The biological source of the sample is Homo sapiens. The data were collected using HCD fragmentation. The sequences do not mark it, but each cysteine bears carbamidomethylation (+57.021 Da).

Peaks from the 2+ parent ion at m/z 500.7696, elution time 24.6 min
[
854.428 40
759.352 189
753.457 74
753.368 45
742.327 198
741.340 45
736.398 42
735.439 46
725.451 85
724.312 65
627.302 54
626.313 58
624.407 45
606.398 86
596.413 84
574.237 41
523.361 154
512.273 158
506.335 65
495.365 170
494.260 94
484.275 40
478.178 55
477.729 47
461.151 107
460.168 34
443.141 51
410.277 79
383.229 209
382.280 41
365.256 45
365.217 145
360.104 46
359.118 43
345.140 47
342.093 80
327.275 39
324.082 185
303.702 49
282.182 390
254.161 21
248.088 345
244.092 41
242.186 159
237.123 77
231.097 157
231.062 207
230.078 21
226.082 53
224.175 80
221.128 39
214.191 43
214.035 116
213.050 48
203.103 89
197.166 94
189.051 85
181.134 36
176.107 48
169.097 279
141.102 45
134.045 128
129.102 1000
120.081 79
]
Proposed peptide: KIPALTEND (confidence 0.99)
Mods: none
Elemental formula: C43H73N11O16
Monoisotopic mass: 999.5237 Da
Mass error: +1.0 ppm
Explained intensity: 53%
Source protein: Ceramide transfer protein (CERT1, Q9Y5P4)
Organism: Homo sapiens
Annotation: 134.045 is y1, 214.191 is a2, 224.175 is b2-H2O, 230.078 is y2-H2O, 231.062 is y2-NH3, 242.186 is b2, 248.088 is y2, 282.182 is internal IPA, 303.702 is b6-H2O 2+, 345.140 is internal TEN, 359.118 is y3-H2O, 360.104 is y3-NH3, 382.280 is a4, 383.229 is internal PALT, 410.277 is b4, 460.168 is y4-H2O, 461.151 is y4-NH3, 478.178 is y4, 495.365 is a5, 506.335 is b5-NH3, 512.273 is internal PALTE, 523.361 is b5, 574.237 is y5-NH3, 596.413 is a6, 606.398 is b6-H2O, 624.407 is b6, 626.313 is internal PALTEN, 725.451 is a7, 735.439 is b7-H2O, 741.340 is y7-H2O, 742.327 is y7-NH3, 753.457 is b7, 759.352 is y7, 854.428 is y8-H2O